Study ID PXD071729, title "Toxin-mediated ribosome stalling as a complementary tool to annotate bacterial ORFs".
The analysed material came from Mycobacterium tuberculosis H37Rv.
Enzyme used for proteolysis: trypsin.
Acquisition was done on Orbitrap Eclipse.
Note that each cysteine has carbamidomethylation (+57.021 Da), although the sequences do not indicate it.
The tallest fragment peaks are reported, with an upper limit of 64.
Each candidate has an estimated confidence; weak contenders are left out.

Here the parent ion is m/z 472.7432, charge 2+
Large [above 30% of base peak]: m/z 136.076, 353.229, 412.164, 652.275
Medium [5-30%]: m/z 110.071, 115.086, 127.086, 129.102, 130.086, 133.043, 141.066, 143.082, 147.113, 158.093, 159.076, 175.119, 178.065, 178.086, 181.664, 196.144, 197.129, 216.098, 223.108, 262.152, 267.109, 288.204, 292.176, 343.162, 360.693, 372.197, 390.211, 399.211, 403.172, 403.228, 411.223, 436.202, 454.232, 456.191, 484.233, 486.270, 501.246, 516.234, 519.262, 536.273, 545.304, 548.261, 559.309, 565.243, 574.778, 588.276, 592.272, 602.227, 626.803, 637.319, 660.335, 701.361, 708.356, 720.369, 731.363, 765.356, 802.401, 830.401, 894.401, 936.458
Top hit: AAAADVEAAR (very likely)
PTMs: none | Chemical formula: C38H65N13O15 | Monoisotopic mass: 943.4723 Da | Error: -0.5 ppm | Intensity explained: 9% | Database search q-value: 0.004 | From protein: Glutamyl-tRNA reductase (hemA, P9WMP7) | Protein's organism: Mycobacterium tuberculosis | Order taken from the database: V6-A9
Ions assigned:
a2 115.086
b2 143.082
y1-17 158.093
y1 175.119
y5 545.304
y6 660.335
y7 731.363
y8 802.401